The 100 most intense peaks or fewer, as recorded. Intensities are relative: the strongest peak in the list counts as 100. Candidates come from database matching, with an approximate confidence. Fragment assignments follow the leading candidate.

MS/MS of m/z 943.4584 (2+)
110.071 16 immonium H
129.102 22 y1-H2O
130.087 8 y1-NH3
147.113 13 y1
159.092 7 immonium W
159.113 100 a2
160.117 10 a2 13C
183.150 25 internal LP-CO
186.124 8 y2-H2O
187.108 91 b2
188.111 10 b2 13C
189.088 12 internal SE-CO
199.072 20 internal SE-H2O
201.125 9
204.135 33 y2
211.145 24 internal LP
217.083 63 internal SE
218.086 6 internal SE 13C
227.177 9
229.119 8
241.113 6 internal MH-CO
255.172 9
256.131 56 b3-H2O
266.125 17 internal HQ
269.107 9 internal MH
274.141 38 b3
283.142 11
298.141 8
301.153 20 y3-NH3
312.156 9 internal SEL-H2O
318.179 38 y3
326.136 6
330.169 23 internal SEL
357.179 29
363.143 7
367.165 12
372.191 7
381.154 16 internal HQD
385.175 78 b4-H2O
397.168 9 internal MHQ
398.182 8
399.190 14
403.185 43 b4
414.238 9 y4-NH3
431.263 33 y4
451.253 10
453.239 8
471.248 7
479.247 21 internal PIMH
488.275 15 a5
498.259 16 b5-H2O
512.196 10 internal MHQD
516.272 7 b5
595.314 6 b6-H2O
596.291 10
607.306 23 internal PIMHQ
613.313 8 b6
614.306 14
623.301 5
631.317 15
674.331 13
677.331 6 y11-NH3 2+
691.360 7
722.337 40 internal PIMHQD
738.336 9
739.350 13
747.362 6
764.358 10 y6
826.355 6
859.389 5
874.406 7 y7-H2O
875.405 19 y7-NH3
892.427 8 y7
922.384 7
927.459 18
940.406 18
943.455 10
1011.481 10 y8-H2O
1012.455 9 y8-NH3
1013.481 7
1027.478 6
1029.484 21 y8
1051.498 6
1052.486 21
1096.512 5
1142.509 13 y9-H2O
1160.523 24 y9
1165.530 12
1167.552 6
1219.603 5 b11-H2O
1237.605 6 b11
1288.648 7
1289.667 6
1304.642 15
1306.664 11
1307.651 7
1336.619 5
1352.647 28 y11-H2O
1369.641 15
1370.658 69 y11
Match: SVSELPIMHQDW(diox)LNGK, probability 90%
Elemental formula: C82H128N22O27S
Observed mass: 1884.902 Da

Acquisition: Source species: Homo sapiens. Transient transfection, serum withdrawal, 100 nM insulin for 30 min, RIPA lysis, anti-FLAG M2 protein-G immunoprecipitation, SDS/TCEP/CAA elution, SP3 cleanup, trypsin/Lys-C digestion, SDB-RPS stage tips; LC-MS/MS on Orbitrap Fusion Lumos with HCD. Experimental condition: strain: HEK293T; material: cells; treatment: insulin; dose: 100 nM; time: 30 min; extract: anti-FLAG immunoprecipitation. The proteins underwent trypsin digestion. Measurements were performed with Orbitrap Fusion Lumos as the instrument. Fragment m/z values are singly charged equivalents where a charge could be assigned, and as recorded otherwise.